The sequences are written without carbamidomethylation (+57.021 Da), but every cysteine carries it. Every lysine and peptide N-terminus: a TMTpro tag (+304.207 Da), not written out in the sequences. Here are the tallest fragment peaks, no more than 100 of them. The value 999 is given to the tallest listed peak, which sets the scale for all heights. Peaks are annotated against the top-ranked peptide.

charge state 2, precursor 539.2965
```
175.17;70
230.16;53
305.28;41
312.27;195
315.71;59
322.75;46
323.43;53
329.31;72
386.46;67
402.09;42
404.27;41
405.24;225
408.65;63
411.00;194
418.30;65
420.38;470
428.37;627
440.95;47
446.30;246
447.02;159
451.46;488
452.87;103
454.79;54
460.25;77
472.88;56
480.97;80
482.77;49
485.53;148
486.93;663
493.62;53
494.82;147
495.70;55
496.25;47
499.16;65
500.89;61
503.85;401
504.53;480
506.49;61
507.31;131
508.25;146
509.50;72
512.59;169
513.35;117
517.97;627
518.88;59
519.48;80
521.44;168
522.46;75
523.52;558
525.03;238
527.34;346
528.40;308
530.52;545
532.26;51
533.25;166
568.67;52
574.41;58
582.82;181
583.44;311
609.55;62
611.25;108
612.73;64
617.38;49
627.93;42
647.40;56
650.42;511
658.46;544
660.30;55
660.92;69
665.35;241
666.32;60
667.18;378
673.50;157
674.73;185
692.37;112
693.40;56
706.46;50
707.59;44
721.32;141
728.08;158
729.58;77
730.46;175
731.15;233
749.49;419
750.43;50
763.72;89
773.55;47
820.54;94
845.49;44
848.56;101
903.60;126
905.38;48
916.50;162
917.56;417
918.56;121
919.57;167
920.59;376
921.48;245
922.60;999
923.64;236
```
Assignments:
175.17 → y1 +R
329.31 → y3 +PG
428.37 → y4 +V
658.46 → y6 +TE
420.38 → b1 +D
521.44 → b2 +T
650.42 → b3 +E
749.49 → b4 +V
903.60 → b6 +PG
312.27 → y3-NH3
530.52 → precursor-H2O(2+)
522.46 → b2+i
750.43 → b4+i
Matches: {"DTEVPGR": "leaning"}

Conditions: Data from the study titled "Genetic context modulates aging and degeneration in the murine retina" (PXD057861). The sample was sourced from Mus musculus. Sample details: material: retina; mixed conditions: nine mouse strains at 4, 12 and 18 months, both sexes, plus pooled carrier channel. The proteins had been digested by trypsin. Fragment spectra were generated by CID and measured on Orbitrap Eclipse. Fragment m/z values are accurate only to about 0.5.